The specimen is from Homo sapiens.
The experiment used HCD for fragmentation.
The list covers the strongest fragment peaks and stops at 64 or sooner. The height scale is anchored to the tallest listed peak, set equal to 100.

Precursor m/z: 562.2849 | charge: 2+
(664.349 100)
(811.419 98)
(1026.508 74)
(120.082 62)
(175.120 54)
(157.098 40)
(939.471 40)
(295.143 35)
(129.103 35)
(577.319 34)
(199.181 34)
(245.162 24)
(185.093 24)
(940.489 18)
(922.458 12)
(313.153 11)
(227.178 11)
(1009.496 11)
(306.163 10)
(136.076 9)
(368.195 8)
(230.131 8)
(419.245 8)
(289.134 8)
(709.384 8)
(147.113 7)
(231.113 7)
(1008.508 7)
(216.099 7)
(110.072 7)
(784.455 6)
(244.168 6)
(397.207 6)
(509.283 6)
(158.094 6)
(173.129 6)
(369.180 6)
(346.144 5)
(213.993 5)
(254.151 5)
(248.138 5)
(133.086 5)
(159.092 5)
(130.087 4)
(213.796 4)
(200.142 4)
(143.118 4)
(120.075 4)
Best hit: PSQFSGTLMR - confident
Molecular formula: C48H78N14O15S
Mass error: +5.4 ppm
Organism: Homo sapiens
Measured neutral mass: 1122.555 Da
Residues whose order the peaks leave open: G6-T7
Explained peaks:
(664.349 100) "y6"
(811.419 98) "y7"
(1026.508 74) "y9"
(120.082 62) "immonium F"
(175.120 54) "y1"
(157.098 40) "a2"
(939.471 40) "y8"
(295.143 35) "b3-H2O"
(129.103 35) "n/a"
(577.319 34) "y5"
(199.181 34) "n/a"
(245.162 24) "n/a"
(185.093 24) "b2"
(940.489 18) "n/a"
(922.458 12) "y8-NH3"
(313.153 11) "b3"
(227.178 11) "n/a"
(1009.496 11) "n/a"
(306.163 10) "y2"
(136.076 9) "n/a"
(368.195 8) "n/a"
(230.131 8) "n/a"
(419.245 8) "y3"
(289.134 8) "y2-NH3"
(709.384 8) "n/a"
(147.113 7) "n/a"
(231.113 7) "n/a"
(1008.508 7) "y9-H2O"
(216.099 7) "internal SQ"
(110.072 7) "n/a"
(784.455 6) "n/a"
(244.168 6) "n/a"
(397.207 6) "y7-H2O²⁺"
(509.283 6) "n/a"
(158.094 6) "y1-NH3"
(173.129 6) "n/a"
(369.180 6) "n/a"
(346.144 5) "n/a"
(213.993 5) "n/a"
(254.151 5) "n/a"
(248.138 5) "n/a"
(133.086 5) "n/a"
(159.092 5) "n/a"
(130.087 4) "n/a"
(213.796 4) "n/a"
(200.142 4) "n/a"
(143.118 4) "n/a"
(120.075 4) "n/a"